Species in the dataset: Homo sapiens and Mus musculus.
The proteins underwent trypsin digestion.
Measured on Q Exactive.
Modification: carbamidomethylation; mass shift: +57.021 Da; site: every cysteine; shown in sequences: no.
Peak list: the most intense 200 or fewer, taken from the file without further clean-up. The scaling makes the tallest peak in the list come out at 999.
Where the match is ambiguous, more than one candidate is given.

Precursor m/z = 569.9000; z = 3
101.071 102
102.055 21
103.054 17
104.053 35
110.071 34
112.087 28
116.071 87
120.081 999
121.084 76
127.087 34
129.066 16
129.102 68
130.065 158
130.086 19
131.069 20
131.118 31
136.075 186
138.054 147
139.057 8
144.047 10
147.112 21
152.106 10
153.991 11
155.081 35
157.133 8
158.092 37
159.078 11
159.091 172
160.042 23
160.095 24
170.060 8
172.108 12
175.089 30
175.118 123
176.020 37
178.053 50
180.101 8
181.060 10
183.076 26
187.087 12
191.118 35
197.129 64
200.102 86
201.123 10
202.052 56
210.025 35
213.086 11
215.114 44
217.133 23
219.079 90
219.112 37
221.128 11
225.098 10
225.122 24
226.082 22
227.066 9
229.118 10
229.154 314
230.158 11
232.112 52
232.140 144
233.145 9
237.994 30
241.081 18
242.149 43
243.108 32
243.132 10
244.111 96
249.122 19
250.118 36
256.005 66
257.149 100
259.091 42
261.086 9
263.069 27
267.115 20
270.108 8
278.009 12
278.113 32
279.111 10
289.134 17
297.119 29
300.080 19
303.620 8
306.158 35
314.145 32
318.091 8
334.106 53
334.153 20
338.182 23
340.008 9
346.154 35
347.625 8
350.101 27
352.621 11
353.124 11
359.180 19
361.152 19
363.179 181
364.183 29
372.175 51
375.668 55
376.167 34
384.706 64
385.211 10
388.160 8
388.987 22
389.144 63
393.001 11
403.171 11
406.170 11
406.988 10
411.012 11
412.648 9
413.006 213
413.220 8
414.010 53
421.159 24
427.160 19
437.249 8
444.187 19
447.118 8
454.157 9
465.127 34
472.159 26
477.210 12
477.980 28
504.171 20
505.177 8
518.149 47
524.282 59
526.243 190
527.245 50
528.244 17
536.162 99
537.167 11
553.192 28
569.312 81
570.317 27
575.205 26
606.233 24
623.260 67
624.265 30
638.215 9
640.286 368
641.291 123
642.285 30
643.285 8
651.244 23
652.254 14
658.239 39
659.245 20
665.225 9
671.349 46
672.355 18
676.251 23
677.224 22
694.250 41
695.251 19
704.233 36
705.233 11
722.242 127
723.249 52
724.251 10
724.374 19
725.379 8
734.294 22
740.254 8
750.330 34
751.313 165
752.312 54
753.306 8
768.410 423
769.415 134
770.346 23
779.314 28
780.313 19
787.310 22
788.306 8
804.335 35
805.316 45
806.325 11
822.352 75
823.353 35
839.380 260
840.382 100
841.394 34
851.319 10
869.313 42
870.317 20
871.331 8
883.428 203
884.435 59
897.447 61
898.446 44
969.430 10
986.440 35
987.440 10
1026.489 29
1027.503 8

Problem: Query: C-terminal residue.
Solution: Arginine, R.

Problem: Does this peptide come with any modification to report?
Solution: Yes, it bears oxidation on M2.

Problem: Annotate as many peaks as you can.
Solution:
| m/z | ion |
|---|---|
| 175.118 | y1 +R |
| 232.140 | y2 +G |
| 363.179 | y3 +M |
| 526.243 | y4 +Y |
| 640.286 | y5 +N |
| 839.380 | y7 +AQ |
| 986.440 | y8 +F |
| 219.079 | b2 +AM(+15.99) |
| 334.106 | b3 +D |
| 536.162 | b5 +SD |
| 722.242 | b6 +W |
| 869.313 | b7 +F |
| 158.092 | y1-17 |
| 215.114 | y2-17 |
| 346.154 | y3-17 |
| 623.260 | y5-17 |
| 751.313 | y6-17 |
| 822.352 | y7-17 |
| 969.430 | y8-17 |
| 155.081 | b2-64 |
| 270.108 | b3-64 |
| 518.149 | b5-18 |
| 704.233 | b6-18 |
| 805.316 | b7-64 |
| 694.250 | a6 |
| 172.108 | internal-AQ-28 |
| 191.118 | internal-FA-28 |
| 200.102 | internal-AQ |
| 219.112 | internal-FA |
| 243.108 | internal-QN |
| 250.118 | internal-NY-28 |
| 263.069 | internal-M(+15.99)D |
| 278.113 | internal-NY |
| 300.080 | internal-DSD-18 |
| 306.158 | internal-WF-28 |
| 314.145 | internal-AQN |
| 318.091 | internal-DSD |
| 334.153 | internal-WF |
| 350.101 | internal-M(+15.99)DS |
| 389.144 | internal-SDW |
| 406.170 | internal-QNY |
| 465.127 | internal-M(+15.99)DSD |
| 477.210 | internal-AQNY |
| 504.171 | internal-DSDW |
| 101.071 | imm. Q |
| 104.053 | imm. M |
| 112.087 | imm. R-17 |
| 120.081 | imm. F |
| 136.075 | imm. Y |
| 159.091 | imm. W |
| 121.084 | imm. F+i |
| 160.095 | imm. W+i |
| 233.145 | y2+i |
| 364.183 | y3+i |
| 505.177 | internal-DSDW+i |
| 527.245 | y4+i |
| 528.244 | y4+2i |
| 537.167 | b5+i |
| 624.265 | y5-17+i |
| 641.291 | y5+i |
| 695.251 | a6+i |
| 705.233 | b6-18+i |
| 723.249 | b6+i |
| 724.251 | b6+2i |
| 752.312 | y6-17+i |
| 806.325 | b7-64+i |
| 823.353 | y7-17+i |
| 840.382 | y7+i |
| 870.317 | b7+i |
| 987.440 | y8+i |

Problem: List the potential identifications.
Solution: AM(+15.99)DSDWFAQNYMGR
Chance of being right: 0.99

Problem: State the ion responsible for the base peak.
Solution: The ion imm. F accounts for m/z 120.081: the immonium ion of phenylalanine.